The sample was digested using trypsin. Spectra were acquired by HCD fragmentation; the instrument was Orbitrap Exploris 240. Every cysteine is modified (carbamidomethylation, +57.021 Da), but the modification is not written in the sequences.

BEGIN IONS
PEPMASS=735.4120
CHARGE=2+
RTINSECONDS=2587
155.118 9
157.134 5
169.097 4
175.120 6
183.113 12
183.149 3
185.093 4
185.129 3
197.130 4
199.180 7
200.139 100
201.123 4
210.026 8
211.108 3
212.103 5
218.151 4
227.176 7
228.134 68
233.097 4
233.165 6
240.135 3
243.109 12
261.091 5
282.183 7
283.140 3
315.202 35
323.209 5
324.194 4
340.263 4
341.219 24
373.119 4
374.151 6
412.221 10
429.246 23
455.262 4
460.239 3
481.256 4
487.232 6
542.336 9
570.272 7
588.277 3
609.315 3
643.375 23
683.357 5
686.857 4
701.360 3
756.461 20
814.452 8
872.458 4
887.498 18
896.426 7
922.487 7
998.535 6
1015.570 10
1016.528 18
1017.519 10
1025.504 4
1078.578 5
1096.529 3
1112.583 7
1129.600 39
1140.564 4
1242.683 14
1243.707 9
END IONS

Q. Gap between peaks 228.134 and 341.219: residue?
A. For a gap of 113.085, the match is leucine or isoleucine (L/I), with residue mass 113.084.

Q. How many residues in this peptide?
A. The peptide is 13 residues long.

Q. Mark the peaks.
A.
169.097 → internal-PA
199.180 → internal-LI-28
200.139 → a2
201.123 → y2-17
211.108 → b2-17
212.103 → internal-NP
218.151 → y2
227.176 → internal-LI
228.134 → b2
243.109 → internal-NQ
283.140 → internal-NPA
315.202 → y3
323.209 → b3-18
324.194 → b3-17
341.219 → b3
374.151 → internal-NQM
412.221 → y4-17
429.246 → y4
455.262 → b4
487.232 → internal-INQM
542.336 → y5
643.375 → y6
756.461 → y7
887.498 → y8
998.535 → y9-17
1015.570 → y9
1112.583 → y10-17
1129.600 → y10
1242.683 → y11

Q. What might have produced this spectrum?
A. NLINQMLTINPAK, 99%

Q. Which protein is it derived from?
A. Calcium/calmodulin-dependent protein kinase type II subunit beta (CAMK2B, Q13554), residues 247 to 259 (not unique: other genes encoding it, 1).

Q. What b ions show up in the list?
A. b2, b3 and b4.

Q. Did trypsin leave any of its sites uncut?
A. Zero.